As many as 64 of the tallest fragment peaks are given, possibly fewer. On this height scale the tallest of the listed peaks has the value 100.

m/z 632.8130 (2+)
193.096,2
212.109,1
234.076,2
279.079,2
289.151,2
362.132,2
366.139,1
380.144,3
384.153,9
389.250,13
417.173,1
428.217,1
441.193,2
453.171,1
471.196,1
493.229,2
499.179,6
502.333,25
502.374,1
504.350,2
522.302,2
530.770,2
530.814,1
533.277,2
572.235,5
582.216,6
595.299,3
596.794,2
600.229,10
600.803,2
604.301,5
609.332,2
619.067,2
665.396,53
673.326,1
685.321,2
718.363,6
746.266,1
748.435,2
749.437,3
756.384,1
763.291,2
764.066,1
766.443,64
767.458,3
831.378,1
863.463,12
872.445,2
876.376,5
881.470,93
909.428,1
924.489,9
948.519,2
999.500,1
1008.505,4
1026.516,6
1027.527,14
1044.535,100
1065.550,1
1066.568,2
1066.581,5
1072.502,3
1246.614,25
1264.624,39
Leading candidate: GYYDTYLK(hib)R
Confidence in the match: 0.90
Mods: hydroxyisobutyrylation on K8 | Molecular formula: C59H85N13O18 | Explained intensity: 80% | Bonds covered: 7 of 8 | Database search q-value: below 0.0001 | Neutral mass: 1263.611 Da
Peak annotations:
* 1044.535 = y7+
* 881.470 = y6+
* 766.443 = y5+
* 665.396 = y4+
* 1264.624 = p+
* 502.333 = y3+
* 389.250 = y2+
* 863.463 = y6-H2O+
* 600.229 = b5+
* 384.153 = b3+
* 499.179 = b4+
* 1026.516 = y7-H2O+
* 582.216 = b5-H2O+
* 572.235 = a5+
* 876.376 = b7+
* 604.301 = y8++
* 595.299 = y8-H2O++
* 1072.502 = b8-H2O+
* 380.144 = int. YDT
* 362.132 = int. YDT-H2O
* 748.435 = y5-H2O+
* 193.096 = a2+
* 763.291 = b6+
* 493.229 = int. DTYL

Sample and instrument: The origin of the sample is Mus musculus. Digest: trypsin. The instrument in this experiment was timsTOF Pro. The peak lists were processed by MaxQuant, which moves fragments of known charge to their 1+ m/z.